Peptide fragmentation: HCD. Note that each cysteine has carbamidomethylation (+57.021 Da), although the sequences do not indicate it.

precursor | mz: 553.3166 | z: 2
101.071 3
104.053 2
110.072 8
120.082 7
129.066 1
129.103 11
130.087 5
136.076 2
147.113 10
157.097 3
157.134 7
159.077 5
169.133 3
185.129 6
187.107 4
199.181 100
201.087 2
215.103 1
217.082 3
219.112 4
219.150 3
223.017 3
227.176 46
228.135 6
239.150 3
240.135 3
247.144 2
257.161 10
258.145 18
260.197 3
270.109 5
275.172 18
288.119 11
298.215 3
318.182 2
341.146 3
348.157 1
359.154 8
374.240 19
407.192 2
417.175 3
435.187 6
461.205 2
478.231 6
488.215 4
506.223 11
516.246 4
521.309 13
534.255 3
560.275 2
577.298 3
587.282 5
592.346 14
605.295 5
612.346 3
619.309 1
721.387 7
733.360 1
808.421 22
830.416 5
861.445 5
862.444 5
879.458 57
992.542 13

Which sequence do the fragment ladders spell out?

Converting the precursor at m/z 553.3166 (2+) to neutral mass gives 1104.619 Da.

Start at 19.018 (water plus a proton) and follow the y series from the C-terminus:
y1 147.113: +128.095 = K
y2 275.172: +128.059 = Q
y3 374.240: +99.068 = V
y4 521.309: +147.069 = F
y5 592.346: +71.037 = A
y6 721.387: +129.041 = E
y7 808.421: +87.034 = S
y8 879.458: +71.037 = A
y9 992.542: +113.084 = L/I
Step from the final y ion to the whole peptide (MH+): 113.08 = L/I

Beginning at a proton (1.007), read the b ions from the N-terminus:
b2 227.176: +226.169 = a mass that would fit L/I + L/I
b3 298.215: +71.039 = A

The peptide matched here is ILASEAFVQK; its mass is calculated as 1104.618 Da. The ladders do not distinguish L from I.

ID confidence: 99%
Annotation:
199.181: a2
879.458: y8
227.176: b2
808.421: y7
374.240: y3
275.172: y2
258.145: y2-NH3
592.346: y5
521.309: y4
992.542: y9
288.119: internal-ASE
129.103: y1-H2O
147.113: y1
257.161: y2-H2O
359.154: internal-ASEA
120.082: imm F
721.387: y6
157.134: internal-LA-CO
228.135: internal-VQ
435.187: internal-SEAF
185.129: internal-LA
130.087: y1-NH3
159.077: internal-AS
270.109: internal-ASE-H2O
861.445: y8-H2O
219.112: internal-AF
101.071: imm Q
298.215: b3
219.150: internal-FV-CO
217.082: internal-SE
201.087: internal-EA
318.182: internal-AFV
247.144: internal-FV
348.157: internal-EAF